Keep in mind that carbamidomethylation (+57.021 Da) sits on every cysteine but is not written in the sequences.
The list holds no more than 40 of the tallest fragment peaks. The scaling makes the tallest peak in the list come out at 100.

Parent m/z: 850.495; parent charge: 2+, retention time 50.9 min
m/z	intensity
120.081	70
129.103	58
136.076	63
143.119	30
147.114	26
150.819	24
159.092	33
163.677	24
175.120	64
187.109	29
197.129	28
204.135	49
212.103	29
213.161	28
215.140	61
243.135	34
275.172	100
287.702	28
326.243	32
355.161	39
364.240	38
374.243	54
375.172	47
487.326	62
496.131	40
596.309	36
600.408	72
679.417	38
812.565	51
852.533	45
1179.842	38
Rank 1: IEDGVM(ox)QVLVLLVAGK, probability 99%
Modified residues: oxidation on M6; Molecular formula: C76H134N18O23S; Monoisotopic mass: 1698.9590 Da; Bonds covered: 8 of 15; From protein: Collagen type VI alpha 3 chain (COL6A3, A0A286XZP1); Organism: Cavia porcellus; Neutral mass: 1698.975 Da; Stretches of unproven order: I1-E2, D3-V8, L9-V10
What each peak is:
m/z 129.103: y1-18
m/z 147.114: y1
m/z 187.109: y2-17
m/z 204.135: y2
m/z 215.140: a2
m/z 243.135: b2
m/z 275.172: y3
m/z 326.243: LVL internal
m/z 374.243: y4
m/z 375.172: VM(ox)Q internal
m/z 487.326: y5
m/z 600.408: y6
m/z 812.565: y8

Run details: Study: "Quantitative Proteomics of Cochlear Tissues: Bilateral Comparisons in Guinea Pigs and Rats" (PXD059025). Organisms in this study: Rattus norvegicus and Cavia porcellus. Conditions of this sample: run type: fraction series; material: cochlea (whole tissue); health: healthy; extract: SDS-PAGE in-gel trypsin digest; fraction: gel slice 2. The peptides come from proteins digested with trypsin. Which instrument and fragmentation? Q Exactive and HCD.